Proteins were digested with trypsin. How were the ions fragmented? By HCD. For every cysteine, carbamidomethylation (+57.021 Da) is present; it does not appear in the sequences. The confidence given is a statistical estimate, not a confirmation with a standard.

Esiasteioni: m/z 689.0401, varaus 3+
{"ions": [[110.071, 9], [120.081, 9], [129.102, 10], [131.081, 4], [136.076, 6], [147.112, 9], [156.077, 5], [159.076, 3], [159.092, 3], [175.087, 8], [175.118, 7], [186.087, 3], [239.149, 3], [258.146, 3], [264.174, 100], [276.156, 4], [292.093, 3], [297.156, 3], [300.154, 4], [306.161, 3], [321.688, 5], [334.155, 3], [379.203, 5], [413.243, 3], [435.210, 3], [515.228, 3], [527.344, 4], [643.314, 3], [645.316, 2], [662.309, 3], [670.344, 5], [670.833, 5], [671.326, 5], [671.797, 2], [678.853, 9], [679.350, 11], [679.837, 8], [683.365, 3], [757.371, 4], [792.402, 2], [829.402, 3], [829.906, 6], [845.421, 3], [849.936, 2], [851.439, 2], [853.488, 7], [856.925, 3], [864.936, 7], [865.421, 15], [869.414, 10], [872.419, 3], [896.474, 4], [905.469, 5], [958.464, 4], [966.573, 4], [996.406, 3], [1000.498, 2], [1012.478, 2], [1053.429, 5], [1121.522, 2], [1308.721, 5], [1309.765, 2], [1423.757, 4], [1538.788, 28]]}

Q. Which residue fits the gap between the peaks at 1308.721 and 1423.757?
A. The gap equals 115.036 and corresponds to aspartate (D), which has a residue mass of 115.027.

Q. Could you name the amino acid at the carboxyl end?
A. Arginine, i.e. R.

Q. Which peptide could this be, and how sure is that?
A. VRILANGEIVQDDDPRVR 99%

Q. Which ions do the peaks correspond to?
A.
y1 175.12
y4 527.34
y4++ 264.17
y5++ 321.69
y6++ 379.20
y7 872.42
y8 1000.50
y14++ 792.40
y16++ 905.47
b8 853.49
b9 966.57
b12 1308.72
b13 1423.76
b14 1538.79
b16++ 896.47
b2-NH3 239.15
b2-NH3++ 120.08
precursor-NH3+++ 683.37
int AN 186.09
int GEI 300.15

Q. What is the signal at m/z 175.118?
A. m/z 175.118 = y1; the last residue (R), charge 1+.

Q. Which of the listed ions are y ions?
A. y1, y4, y5, y6, y7, y8, y14 and y16.

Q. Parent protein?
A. Protein FAM241B (FAM241B, Q96D05, Homo sapiens), residues 2 to 19 (not unique: other genes encoding it, 1).

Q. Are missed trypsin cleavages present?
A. The number of missed sites is 2: after R2 and R16.